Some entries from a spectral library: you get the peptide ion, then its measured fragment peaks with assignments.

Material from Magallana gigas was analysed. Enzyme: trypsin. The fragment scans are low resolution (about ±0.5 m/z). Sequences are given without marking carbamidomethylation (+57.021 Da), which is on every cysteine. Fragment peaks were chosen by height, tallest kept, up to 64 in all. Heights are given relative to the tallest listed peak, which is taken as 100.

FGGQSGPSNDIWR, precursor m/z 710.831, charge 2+
361.3:25 y2
390.2:16 b4
460.2:9 b5-NH3
474.3:18 y3
501.2:17
516.3:12 b6-H2O or y9²⁺
517.3:11
534.2:11 b6
571.4:12
575.5:14
580.6:16
581.4:8
589.3:15 y4
590.8:19
600.4:10
608.7:15
609.4:12
615.3:14
627.6:11
628.5:14
637.5:24 y12²⁺
647.4:15
648.3:20
666.3:9
676.0:12
680.2:9
682.2:10
683.2:12
684.2:22
685.1:17
687.5:9
688.5:9
690.3:11
692.5:38
693.4:65
694.6:15
695.7:10
698.5:24
699.5:13
701.0:78
702.0:100 parent-H2O²⁺
703.1:22
728.4:10
734.4:10
735.4:11
806.0:10
814.5:12
815.5:12
857.4:12
858.4:8
863.1:63
864.0:22
875.5:8
887.4:65 y7
888.4:24 y7 iso1
944.4:71 y8
945.4:28 y8 iso1
947.3:9 b10
980.1:11
1031.4:57 y9
1032.4:27 y9 iso1
1034.5:18
1035.5:10
1060.4:10 b11
Chance of being right: 0.99

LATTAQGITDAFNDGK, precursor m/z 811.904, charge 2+
369.4:7
422.3:6
433.3:16 y4
440.4:11 b5-H2O
458.3:13 b5
550.3:8
568.3:13 b6-H2O
569.4:7
580.3:21 y5
586.3:14 b6
618.9:7 y12²⁺
625.4:7 b7-H2O
643.4:7 b7
651.3:23 y6
652.4:7 y6 iso1
669.3:6 y13²⁺
672.3:9
673.0:7
685.2:12
711.4:14
720.2:44 y14²⁺
725.3:14
738.4:21 b8-H2O
739.4:8
751.1:6
755.6:9 y15²⁺
756.5:25 b8
762.9:7
766.4:31 y7
767.4:10 y7 iso1
768.4:7
773.0:14
780.2:15
780.9:11
785.9:6
791.5:7
793.8:23
794.7:36
800.1:12
803.1:100 parent-H2O²⁺
839.4:7 b9-H2O
843.7:7
867.4:96 y8
868.4:35 y8 iso1
913.4:12
919.5:18
951.8:13
958.0:15
972.5:13 b10
980.5:22 y9
981.5:8 y9 iso1
994.8:6
1037.5:87 y10
1038.5:41 y10 iso1
1043.5:6 b11
1087.3:7
1148.5:17 y11-NH3
1149.5:12 y11-NH3 iso1
1165.5:45 y11
1166.6:29 y11 iso1
1190.6:7 b12
1236.6:16 y12
1237.6:7 y12 iso1
1337.6:7 y13
Chance of being right: 0.99